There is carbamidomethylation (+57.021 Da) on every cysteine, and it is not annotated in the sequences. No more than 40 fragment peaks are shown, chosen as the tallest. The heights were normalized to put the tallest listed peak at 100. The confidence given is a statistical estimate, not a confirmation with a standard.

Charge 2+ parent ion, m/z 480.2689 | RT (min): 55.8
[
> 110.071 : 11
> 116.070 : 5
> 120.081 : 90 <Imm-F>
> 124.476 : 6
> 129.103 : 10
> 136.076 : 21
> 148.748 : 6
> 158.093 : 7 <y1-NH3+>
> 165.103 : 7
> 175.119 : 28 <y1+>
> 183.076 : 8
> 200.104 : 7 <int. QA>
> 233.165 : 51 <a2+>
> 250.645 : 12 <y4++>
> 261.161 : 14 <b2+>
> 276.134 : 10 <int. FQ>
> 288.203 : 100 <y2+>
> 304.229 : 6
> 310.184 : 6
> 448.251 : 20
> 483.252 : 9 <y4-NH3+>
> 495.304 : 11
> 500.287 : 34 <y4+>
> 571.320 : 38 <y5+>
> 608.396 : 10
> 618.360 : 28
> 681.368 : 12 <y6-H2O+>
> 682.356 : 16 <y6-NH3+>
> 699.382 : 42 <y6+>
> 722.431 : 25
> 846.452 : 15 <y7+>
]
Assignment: LFQAPDLR
Conf.: very strong
Mods: none
Theoretical neutral mass: 958.5236 Da
Matched intensity: 73%
From protein: Alpha-2-antiplasmin (SERPINF2, P08697)
Protein positions: 359-366
Taxon: Homo sapiens
Measured neutral mass: 958.523 Da
Specificity: one end was not made by the enzyme

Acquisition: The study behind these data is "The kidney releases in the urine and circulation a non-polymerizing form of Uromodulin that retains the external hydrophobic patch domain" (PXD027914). The biological material was derived from Homo sapiens. Sample conditions: material: urine; method: Orbitrap Exploris 480, FAIMS 3 compensation voltages, 180 min gradient. Protein cleavage by trypsin. Dissociation method: HCD.